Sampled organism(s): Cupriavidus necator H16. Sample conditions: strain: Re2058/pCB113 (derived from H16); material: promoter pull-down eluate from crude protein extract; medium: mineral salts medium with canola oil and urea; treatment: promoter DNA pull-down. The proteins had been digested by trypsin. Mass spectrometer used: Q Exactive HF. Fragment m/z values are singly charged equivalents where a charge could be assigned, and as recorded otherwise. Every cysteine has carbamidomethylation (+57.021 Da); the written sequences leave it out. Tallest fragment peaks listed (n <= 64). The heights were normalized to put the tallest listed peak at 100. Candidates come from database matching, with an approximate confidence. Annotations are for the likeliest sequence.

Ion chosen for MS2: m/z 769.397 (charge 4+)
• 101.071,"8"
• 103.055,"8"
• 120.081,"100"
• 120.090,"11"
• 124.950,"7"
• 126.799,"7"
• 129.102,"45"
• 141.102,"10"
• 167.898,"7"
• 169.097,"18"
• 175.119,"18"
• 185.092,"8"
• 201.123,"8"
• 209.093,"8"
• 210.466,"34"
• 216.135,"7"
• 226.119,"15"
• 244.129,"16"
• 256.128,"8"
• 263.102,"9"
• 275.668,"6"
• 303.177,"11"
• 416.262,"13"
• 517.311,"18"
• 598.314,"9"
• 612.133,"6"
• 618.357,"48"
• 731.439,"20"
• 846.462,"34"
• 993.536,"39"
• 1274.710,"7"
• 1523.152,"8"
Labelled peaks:
* 175.119 = y1
* 303.177 = y2
* 416.262 = y3
* 517.311 = y4
* 618.357 = y5
* 731.439 = y6
* 846.462 = y7
* 993.536 = y8
* 1274.710 = y11
* 244.129 = b2
* 598.314 = b6
* 226.119 = b2-H2O
* 216.135 = a2
* 141.102 = int. PA-CO
* 169.097 = int. PA
* 185.092 = int. PS
* 201.123 = int. TV
* 256.128 = int. PGT
* 263.102 = int. FD
* 101.071 = imm(Q)
* 120.081 = imm(F)
Match: DKPGTVTEESKPSTQQSPALFDLTTLQR - high
Chemical formula: C132H216N36O48 | Calculated mass: 3073.5568 Da | Share of listed intensity explained: 74% | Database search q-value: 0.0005 | Protein: DNA topoisomerase (topB, Q0K5G1) | Species: Cupriavidus necator | Neutral mass: 3073.559 Da